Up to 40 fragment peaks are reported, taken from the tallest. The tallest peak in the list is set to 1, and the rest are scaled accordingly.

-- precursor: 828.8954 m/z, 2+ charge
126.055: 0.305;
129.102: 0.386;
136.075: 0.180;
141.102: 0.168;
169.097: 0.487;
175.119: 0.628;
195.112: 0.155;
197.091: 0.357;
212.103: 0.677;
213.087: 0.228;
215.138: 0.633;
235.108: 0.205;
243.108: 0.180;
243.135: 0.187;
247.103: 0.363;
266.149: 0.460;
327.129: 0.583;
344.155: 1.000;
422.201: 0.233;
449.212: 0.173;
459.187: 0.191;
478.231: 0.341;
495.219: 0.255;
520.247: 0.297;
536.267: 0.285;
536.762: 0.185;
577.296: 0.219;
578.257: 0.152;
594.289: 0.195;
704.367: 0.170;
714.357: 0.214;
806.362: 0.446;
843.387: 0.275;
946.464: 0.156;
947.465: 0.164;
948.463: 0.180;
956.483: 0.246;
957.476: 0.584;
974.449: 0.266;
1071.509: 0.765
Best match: ELPPAPDVHELDPNN
Confidence: 0.70
Observed mass: 1655.776 Da
Fragment annotation:
a(2): 215.138
b(2): 243.135
y(2): 247.103
int(PPA): 266.149
y(3)-NH3: 327.129
y(3): 344.155
int(PDVH): 449.212
y(4): 459.187
int(PPAPD): 478.231
int(HELD): 495.219
int(PPAPDV): 577.296
int(PDVHE): 578.257
b(9): 956.483

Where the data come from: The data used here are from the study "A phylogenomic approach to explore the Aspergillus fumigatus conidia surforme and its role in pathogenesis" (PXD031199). Proteolytic enzyme: trypsin. Spectrometer: Q Exactive HF.